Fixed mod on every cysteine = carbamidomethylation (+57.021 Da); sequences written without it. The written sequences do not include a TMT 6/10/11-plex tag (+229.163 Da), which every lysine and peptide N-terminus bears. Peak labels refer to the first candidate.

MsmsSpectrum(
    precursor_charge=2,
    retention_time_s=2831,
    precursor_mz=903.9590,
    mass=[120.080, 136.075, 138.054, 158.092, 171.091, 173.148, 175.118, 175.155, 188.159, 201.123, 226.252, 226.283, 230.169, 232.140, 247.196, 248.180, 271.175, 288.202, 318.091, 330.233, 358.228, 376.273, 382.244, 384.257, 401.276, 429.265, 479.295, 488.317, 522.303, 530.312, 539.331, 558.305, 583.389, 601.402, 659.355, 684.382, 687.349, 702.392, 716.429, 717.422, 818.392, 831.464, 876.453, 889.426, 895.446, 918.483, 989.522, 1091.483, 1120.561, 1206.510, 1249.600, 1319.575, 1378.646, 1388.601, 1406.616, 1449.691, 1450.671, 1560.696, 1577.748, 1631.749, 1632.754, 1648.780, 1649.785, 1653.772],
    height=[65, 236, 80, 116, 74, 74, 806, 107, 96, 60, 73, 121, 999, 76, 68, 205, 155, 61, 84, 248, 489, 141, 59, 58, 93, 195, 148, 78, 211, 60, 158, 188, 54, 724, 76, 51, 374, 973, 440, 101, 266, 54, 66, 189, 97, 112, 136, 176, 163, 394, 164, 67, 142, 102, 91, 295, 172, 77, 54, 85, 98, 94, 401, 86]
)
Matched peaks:
y1 +R	175.12
y2 +I	288.20
y4 +SL	488.32
y5 +L	601.40
y6 +D	716.43
y8 +SD	918.48
y9 +A	989.52
y10 +M	1120.56
y11 +E	1249.60
y12 +E	1378.65
y13 +A	1449.69
b1 +Q	358.23
b2 +A	429.27
b3 +E	558.31
b4 +E	687.35
b5 +M	818.39
b6 +A	889.43
b8 +SD	1091.48
b9 +D	1206.51
b11 +LS	1406.62
y1-NH3	158.09
y2-NH3	271.18
y3-NH3	384.26
y5-H2O	583.39
a1	330.23
a3	530.31
a4	659.36
prec-NH3^2+	895.45
int LS	201.12
int SDD	318.09
tag ion	230.17
Matches:
- QAEEMASDDLSLIR | almost certain
Mods: only the fixed ones
Formula: C72[13C]4H128N19[15N]O28S
Calculated mass: 1805.9032 Da
Explained intensity: 62%
Protein's organism: Homo sapiens
Precursor neutral mass: 1805.903 Da
Residues whose order the peaks leave open: S7-D8

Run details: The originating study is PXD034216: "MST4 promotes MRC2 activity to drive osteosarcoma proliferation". Sample from Homo sapiens. Conditions of this sample: strain: SaOS-2; material: osteosarcoma cells; tmt mix: MST4 overexpression and empty vector control, three replicates each. The enzyme used for digestion was trypsin. Note that the data were acquired on Orbitrap Fusion with HCD fragmentation.